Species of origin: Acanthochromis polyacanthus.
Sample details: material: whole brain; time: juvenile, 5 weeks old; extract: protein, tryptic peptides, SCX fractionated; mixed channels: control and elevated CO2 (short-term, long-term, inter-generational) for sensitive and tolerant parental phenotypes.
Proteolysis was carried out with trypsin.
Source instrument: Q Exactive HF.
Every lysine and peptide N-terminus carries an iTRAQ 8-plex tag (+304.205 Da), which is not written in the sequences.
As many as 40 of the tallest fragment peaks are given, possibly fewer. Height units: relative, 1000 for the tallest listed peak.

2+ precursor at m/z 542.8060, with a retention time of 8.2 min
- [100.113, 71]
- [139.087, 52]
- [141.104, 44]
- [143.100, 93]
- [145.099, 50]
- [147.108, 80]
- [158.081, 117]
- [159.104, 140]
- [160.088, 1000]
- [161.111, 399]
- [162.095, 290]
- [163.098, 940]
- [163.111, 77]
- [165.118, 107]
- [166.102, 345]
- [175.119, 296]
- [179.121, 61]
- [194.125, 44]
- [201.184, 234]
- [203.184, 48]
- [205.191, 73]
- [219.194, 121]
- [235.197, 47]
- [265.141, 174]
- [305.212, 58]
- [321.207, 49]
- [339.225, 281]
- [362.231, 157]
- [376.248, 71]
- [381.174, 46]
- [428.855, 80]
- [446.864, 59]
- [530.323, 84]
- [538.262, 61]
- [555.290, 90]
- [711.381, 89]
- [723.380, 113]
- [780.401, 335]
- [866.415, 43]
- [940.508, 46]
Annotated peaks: 175.119 -> y(1)+ +R; 555.290 -> y(5)+; 723.380 -> y(7)+ +PA; 362.231 -> b(1)+ +G; 530.323 -> b(3)+ +PA; 538.262 -> y(5)-NH3+; 305.212 -> tag ion
First choice: GPAPPADR
Est. probability: 90%
Chemical formula: C40[13C]7H77N14[15N]O14 | Theoretical neutral mass: 1083.5980 Da | Share of listed intensity explained: 13% | Backbone bonds with an ion: 3 of 7 | Species: Acanthochromis polyacanthus | Measured neutral mass: 1083.597 Da | Stretches of unproven order: P2-A3, P4-D7